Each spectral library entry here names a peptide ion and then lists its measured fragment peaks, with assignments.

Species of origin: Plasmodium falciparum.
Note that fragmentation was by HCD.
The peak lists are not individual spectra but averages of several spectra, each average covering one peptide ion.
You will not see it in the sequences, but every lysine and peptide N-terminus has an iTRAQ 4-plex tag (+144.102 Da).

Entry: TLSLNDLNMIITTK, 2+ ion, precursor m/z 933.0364
110.071 / 128; 129.102 / 96; 130.065 / 158; 132.081 / 197; 136.076 / 410;
139.050 / 65; 145.109 / 364 = intact tag; 159.092 / 106; 163.120 / 170; 167.081 / 94;
175.119 / 125; 181.061 / 86; 183.112 / 80 = internal LS-H2O; 185.092 / 62; 197.128 / 83;
201.123 / 82 = internal LS; 212.102 / 63; 213.087 / 98; 218.162 / 137 = a1; 228.134 / 77 = internal LN;
246.157 / 92 = b1; 246.193 / 82; 282.108 / 76; 284.124 / 63; 291.215 / 999 = y1;
348.237 / 112; 362.252 / 63; 373.118 / 147; 374.252 / 61 = y2-H2O; 388.268 / 161;
392.263 / 507 = y2; 402.246 / 140; 404.299 / 162; 418.278 / 62 = a3; 428.262 / 417 = b3-H2O;
446.273 / 119 = b3; 462.231 / 96; 489.316 / 206; 493.310 / 700 = y3; 514.310 / 215;
526.244 / 207; 531.363 / 67; 533.267 / 163; 541.347 / 267 = b4-H2O; 558.309 / 98;
582.350 / 64; 590.763 / 212; 606.394 / 455 = y4; 627.338 / 155; 645.351 / 299 = y10-NH3^2;
673.398 / 143 = b5; 693.299 / 263; 719.477 / 126 = y5; 733.439 / 141; 740.422 / 80;
758.434 / 240; 788.427 / 296 = b6; 806.379 / 170; 850.520 / 64 = y6; 887.473 / 99;
901.511 / 94 = b7; 964.561 / 73 = y7; 1015.557 / 102 = b8; 1017.524 / 78
Confidence: almost certain, 99%